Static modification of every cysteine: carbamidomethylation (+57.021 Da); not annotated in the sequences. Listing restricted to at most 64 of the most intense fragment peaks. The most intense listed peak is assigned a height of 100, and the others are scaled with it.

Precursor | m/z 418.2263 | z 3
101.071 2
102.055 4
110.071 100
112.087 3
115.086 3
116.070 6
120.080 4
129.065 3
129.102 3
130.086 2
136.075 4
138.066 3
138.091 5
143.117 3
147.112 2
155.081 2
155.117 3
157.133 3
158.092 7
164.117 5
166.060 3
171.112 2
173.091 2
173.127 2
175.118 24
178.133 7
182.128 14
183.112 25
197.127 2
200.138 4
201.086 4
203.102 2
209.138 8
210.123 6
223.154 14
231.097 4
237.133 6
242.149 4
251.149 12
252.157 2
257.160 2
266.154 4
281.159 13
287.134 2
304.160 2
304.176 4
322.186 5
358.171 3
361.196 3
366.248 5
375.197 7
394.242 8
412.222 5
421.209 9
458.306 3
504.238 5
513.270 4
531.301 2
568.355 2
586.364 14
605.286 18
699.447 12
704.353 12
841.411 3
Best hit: QVAIHVTEAER
Assignment confidence: confident, 99%
Monoisotopic mass: 1251.6571 Da
Explained intensity: 66%
Cleavages seen: 8 of 10
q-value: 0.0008
Protein match: UV excision repair protein RAD23 (bma-rad-23, A0A0K0JSB7)
Protein positions: 264-274
Taxon: Brugia malayi
Measured neutral mass: 1251.657 Da
Residues whose order the peaks leave open: Q1-V2, A3-I4
What each peak is:
101.071,a1
102.055,immonium E
110.071,immonium H
112.087,immonium R-NH3
143.117,internal-VA-CO
158.092,y1-NH3
171.112,internal-VA
173.091,internal-EA-CO
175.118,y1
200.138,a2
201.086,internal-EA
203.102,internal-TE-CO
209.138,internal-HV-CO
210.123,b2-H2O
223.154,internal-IH-CO
231.097,internal-TE
237.133,internal-HV
251.149,internal-IH
266.154,b5-H2O^2+
281.159,b3-H2O
287.134,y2-NH3
304.160,y2
322.186,internal-AIH
358.171,y3-NH3
375.197,y3
394.242,b4-H2O
412.222,p-H2O^3+
421.209,y7^2+
504.238,y4
513.270,y9^2+
531.301,b5-H2O
605.286,y5
704.353,y6
841.411,y7

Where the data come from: The sample comes from Brugia malayi. Worm lysis in SDS/DTT, FASP trypsin digestion, optional Fbs1-GYR N-glycopeptide enrichment, PNGase F deglycosylation in 18O water; nanoLC C18 (Aurora 25 cm) 180 min gradient, Q Exactive, top-10 stepped-energy HCD, technical triplicates. The protein sample was treated with trypsin for digestion. Instrument: Q Exactive (fragmentation by HCD).